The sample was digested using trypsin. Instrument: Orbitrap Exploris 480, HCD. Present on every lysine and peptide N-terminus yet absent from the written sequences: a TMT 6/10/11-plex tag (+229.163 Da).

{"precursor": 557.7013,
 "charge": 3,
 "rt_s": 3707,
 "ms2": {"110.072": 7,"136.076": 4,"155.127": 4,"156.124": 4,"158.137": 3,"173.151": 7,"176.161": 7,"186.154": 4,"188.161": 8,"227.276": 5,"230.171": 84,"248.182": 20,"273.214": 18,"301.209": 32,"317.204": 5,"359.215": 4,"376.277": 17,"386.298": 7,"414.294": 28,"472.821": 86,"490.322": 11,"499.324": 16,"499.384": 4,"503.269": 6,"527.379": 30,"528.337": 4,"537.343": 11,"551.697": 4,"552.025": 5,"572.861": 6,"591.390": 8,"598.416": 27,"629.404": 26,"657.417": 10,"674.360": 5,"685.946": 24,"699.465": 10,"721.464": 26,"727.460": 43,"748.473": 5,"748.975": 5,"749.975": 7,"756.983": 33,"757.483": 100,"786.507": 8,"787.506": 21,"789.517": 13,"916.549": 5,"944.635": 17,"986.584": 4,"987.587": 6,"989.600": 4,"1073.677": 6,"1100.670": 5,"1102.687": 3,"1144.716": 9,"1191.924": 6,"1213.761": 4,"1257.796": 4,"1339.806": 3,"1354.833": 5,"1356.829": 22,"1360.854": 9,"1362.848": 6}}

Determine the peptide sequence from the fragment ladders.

The precursor is at m/z 557.7013, its charge is 3+, and its neutral mass is 1670.082 Da.

For the y series, read from the C-terminus and start from water plus a proton (19.018):
y1 376.277: +357.259 = K(+229.16)
y2 490.322: +114.045 = N
y4 944.635: +454.313 = perhaps K(+229.16) + P (order unknown)
y5 1073.677: +129.042 = E
y6 1144.716: +71.039 = A
y7 1257.796: +113.080 = L/I
Gap between the last y ion and the whole peptide (MH+): 413.29 = perhaps A + L/I, after taking off the terminal +229.16 (order unknown)

b series | from N-terminus | start H+ (1.007):
b1 301.209: +300.202 = A with the terminal +229.16
b2 414.294: +113.085 = L/I
b3 527.379: +113.085 = L/I
b4 598.416: +71.037 = A
b5 727.460: +129.044 = E

Result: ALLAE<gap 454.313>NK, incomplete where a mass is shown. I and L are not distinguished.

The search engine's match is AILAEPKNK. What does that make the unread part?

The gap of 454.313 is PK(+229.16), calculated 454.311.
Its calculated mass is 1670.070 Da, and the precursor gives 1670.082.

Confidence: firm
What each peak is: 230.17 tag ion, 273.21 a1, 301.21 b1, 376.28 y1, 386.30 a2, 414.29 b2, 472.82 y4++, 490.32 y2, 499.38 a3, 527.38 b3, 528.34 y5-H2O++, 537.34 y5++, 551.70 p-H2O+++, 552.03 p-NH3+++, 572.86 y6++, 591.39 b7++, 598.42 b4, 629.40 y7++, 685.95 y8++, 699.47 a5, 727.46 b5, 944.64 y4, 1073.68 y5, 1144.72 y6, 1257.80 y7